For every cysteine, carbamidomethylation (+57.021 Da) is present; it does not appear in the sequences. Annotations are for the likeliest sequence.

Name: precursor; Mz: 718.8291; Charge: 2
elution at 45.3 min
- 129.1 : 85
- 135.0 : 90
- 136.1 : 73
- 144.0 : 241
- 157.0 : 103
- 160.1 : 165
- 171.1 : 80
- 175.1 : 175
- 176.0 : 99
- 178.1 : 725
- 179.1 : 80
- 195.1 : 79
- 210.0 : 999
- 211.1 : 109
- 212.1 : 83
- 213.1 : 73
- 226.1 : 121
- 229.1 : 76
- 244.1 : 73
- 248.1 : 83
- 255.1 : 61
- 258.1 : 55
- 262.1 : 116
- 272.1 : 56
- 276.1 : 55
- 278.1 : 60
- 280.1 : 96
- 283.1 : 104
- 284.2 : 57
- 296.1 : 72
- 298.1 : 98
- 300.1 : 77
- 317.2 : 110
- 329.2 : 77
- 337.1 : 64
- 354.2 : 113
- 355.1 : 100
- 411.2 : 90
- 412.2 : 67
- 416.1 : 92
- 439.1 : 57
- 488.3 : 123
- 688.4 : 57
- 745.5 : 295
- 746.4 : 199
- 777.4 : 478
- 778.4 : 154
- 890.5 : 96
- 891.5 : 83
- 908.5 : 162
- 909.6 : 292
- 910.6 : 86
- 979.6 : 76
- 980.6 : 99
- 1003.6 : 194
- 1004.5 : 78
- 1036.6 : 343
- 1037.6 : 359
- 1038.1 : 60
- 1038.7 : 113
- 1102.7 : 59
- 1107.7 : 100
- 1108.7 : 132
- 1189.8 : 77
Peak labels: y1-H2O = 157.0 | y1 = 175.1 | y2-H2O = 244.1 | b2 = 248.1 | y2 = 262.1 | b3-H2O = 317.2 | b4-H2O = 416.1 | y6 = 777.4 | y6 iso1 = 778.4 | y7 = 890.5 | y8 = 1003.6 | y8 iso1 = 1004.5 | y9 = 1102.7 | y10 = 1189.8
Ranked matches:
  SCSVLLPCEESR (confidence 90%)
PTMs: only the fixed ones | Chemical formula: C57H97N17O22S2 | Theoretical neutral mass: 1435.6436 Da | Mass error: +0.1 ppm | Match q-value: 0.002 | Observed mass: 1435.644 Da | Termini: one end was not made by the enzyme

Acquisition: Protease for the digest: trypsin. The technique used to fragment the peptides was HCD. Fragment masses are of low resolution, good to about 0.5 m/z.